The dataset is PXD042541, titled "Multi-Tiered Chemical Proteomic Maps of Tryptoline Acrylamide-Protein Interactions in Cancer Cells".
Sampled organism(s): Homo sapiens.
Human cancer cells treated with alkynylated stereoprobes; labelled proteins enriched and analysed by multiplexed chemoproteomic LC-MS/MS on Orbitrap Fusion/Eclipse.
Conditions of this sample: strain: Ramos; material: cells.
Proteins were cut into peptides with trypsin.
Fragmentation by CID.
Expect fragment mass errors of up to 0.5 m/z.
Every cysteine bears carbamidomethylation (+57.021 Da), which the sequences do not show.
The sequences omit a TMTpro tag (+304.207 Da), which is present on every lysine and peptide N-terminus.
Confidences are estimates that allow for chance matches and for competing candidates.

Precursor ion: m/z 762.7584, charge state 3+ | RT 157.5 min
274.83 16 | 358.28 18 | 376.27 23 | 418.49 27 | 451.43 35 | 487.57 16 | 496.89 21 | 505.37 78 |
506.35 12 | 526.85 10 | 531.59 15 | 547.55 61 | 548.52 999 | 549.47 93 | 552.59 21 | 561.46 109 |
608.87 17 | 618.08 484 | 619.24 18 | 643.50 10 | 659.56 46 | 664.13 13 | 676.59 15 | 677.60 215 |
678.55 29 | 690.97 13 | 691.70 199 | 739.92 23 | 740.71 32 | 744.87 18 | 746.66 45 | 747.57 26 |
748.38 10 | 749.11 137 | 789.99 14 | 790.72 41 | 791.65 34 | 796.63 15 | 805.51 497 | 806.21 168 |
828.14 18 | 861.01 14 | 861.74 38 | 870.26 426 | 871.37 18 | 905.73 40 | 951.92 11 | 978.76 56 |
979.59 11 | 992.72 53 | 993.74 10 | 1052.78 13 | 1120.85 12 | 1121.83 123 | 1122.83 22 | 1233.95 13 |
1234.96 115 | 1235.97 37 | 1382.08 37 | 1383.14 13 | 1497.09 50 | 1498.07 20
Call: LLDNTMEIFDIEPK, high
Mods: only the fixed ones; Molecular formula: C91[13C]14H170N18[15N]4O31S; Intensity explained: 81%; Protein's organism: Homo sapiens; Order taken from the database: L2-T5
Ion assignments: 451.43 [y1]; 548.52 [y2]; 677.60 [y3]; 790.72 [y4]; 905.73 [y5]; 418.49 [b1]; 861.74 [b5]; 992.72 [b6]; 1121.83 [b7]; 561.46 [b7++]; 1234.96 [b8]; 618.08 [b8++]; 1382.08 [b9]; 691.70 [b9++]; 1497.09 [b10]; 749.11 [b10++]; 805.51 [b11++]; 870.26 [b12++]; 659.56 [y3-H2O]; 552.59 [b7-H2O++]; 549.47 [y2 iso1]; 678.55 [y3 iso1]; 993.74 [b6 iso1]; 1122.83 [b7 iso1]; 1235.97 [b8 iso1]; 1383.14 [b9 iso1]; 1498.07 [b10 iso1]